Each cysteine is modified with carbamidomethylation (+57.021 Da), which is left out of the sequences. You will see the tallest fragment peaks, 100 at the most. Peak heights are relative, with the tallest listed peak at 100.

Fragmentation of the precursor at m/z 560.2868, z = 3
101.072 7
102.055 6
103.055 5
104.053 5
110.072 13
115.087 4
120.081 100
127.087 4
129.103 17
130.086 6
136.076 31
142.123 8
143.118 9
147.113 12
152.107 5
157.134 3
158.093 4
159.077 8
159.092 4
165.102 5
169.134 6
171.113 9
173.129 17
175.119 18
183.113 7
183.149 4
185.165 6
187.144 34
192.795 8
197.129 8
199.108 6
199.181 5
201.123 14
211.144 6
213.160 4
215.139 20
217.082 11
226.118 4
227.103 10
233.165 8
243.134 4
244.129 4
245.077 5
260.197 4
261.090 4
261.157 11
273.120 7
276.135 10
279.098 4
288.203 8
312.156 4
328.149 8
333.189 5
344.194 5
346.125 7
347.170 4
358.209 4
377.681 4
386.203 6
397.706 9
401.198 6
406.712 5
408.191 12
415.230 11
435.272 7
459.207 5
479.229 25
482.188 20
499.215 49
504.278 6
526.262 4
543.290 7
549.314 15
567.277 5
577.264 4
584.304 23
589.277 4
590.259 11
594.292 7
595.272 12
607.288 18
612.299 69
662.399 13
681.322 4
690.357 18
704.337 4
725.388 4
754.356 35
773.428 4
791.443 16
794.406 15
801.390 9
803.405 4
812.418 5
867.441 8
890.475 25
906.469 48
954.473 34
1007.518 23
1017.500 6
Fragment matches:
imm. Q	101.072
imm. E	102.055
imm. M	104.053
imm. F	120.081
y1-H2O	129.103
y1-NH3	130.086
y1	147.113
internal-TG	159.077
internal-IS-CO	173.129
internal-IS-H2O	183.113
a2	199.108
internal-IS	201.123
b2	227.103
y2-NH3	244.129
y2	261.157
internal-TGN	273.120
internal-FQ	276.135
b3	328.149
y3-CH4SO	344.194
internal-FQA	347.170
y6++	377.681
internal-TGNI	386.203
y3	408.191
y4-CH4SO	415.230
y4	479.229
b5-NH3	482.188
b5	499.215
y5-CH4SO	543.290
a6	584.304
y5-NH3	590.259
b6-H2O	594.292
b6-NH3	595.272
y5	607.288
b6	612.299
y6-CH4SO	690.357
b7	725.388
y6	754.356
b8-H2O	794.406
b8	812.418
y7	867.441
y8-CH4SO	890.475
y8	954.473
Call: PETGNIISLFQAM[+15.9949]NK (very strong, 99%)
Calculated mass: 1677.8396 Da; Cleavages seen: 12 of 14; From protein: Desmoplakin (DSP, P15924); Species: Homo sapiens; Precursor neutral mass: 1677.839 Da; Order not shown by the fragments: P1-E2, G4-N5

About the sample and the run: Biological source: Homo sapiens. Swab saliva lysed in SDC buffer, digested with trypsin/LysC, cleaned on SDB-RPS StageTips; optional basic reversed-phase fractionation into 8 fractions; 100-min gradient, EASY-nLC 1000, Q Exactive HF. Experimental condition: material: saliva; clinical group: healthy; fraction: 4. Tandem mass spectra were obtained by HCD.